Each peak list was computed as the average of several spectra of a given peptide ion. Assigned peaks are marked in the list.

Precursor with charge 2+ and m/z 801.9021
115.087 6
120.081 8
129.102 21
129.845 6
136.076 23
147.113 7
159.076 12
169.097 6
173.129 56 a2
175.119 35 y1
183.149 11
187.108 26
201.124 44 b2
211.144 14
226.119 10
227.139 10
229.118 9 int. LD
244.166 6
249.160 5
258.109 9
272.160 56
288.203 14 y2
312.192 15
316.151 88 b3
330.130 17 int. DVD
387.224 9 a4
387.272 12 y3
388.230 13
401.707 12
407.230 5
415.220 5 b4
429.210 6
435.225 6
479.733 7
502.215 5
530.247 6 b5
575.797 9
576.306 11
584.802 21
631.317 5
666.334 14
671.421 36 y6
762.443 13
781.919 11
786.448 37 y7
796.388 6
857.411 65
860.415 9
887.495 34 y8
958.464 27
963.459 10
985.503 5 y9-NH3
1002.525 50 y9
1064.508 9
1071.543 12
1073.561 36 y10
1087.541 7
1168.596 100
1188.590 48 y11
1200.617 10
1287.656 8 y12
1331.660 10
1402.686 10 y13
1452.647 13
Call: SLDVDAN[Deamidated]TN[Deamidated]GQVVIR
Confidence: very strong, 99%
Mods: deamidation on N7 and deamidation on N9; Chemical formula: C66H111N19O27; Monoisotopic mass: 1601.7897 Da; Share of listed intensity explained: 46%; Bond coverage: 11 of 14; Protein: Putative acyl-CoA thioester hydrolase YbhC (ybhC, P46130); Protein positions: 346-360; Organism: Escherichia coli; Order not fixed by the main ion series: S1-L2, G10-V12

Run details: Material from Escherichia coli was analysed. Dissociation method: HCD.